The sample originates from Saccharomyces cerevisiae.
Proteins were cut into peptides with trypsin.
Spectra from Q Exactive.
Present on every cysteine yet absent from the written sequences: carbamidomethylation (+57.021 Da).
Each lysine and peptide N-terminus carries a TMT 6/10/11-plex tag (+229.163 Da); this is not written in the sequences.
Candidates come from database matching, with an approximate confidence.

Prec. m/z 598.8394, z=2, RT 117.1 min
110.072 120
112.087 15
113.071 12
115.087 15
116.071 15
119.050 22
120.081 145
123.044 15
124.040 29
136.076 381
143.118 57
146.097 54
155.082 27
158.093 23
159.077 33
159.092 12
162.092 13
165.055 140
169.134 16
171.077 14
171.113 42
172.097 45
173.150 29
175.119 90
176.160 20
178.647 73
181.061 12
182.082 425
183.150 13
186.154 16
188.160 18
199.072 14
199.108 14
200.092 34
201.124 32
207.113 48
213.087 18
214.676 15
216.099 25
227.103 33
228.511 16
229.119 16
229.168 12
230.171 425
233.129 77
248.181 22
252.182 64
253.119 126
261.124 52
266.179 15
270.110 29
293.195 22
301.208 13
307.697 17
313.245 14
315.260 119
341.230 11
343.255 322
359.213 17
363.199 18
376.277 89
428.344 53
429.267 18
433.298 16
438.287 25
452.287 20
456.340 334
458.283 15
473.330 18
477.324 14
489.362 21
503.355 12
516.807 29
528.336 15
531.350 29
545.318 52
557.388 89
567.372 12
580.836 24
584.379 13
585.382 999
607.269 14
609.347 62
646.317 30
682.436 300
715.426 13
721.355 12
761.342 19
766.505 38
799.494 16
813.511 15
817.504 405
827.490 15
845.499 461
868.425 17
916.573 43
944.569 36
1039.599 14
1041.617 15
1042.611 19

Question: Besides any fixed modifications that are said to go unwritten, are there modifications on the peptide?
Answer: Negative.

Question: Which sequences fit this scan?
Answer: LIEPYVAY, high

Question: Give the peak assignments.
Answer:
136.076 → imm. Y
143.118 → internal VA-CO
171.113 → internal VA
182.082 → y1+
199.108 → internal EP-CO
227.103 → internal EP
230.171 → whole tag
233.129 → internal PY-CO
253.119 → y2+
261.124 → internal PY
315.260 → a1+
343.255 → b1+
428.344 → a2+
456.340 → b2+
557.388 → a3+
567.372 → b3-H2O+
585.382 → b3+
682.436 → b4+
817.504 → a5+
827.490 → b5-H2O+
845.499 → b5+
916.573 → a6+
944.569 → b6+

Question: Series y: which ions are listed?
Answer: y1 and y2.

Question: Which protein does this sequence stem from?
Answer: Large ribosomal subunit protein uL30A (RPL7A, P05737), residues 129 to 136; it is shared, with other genes numbering 1.

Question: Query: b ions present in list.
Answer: b1, b2, b3, b4, b5 and b6.

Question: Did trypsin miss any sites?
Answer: None were missed.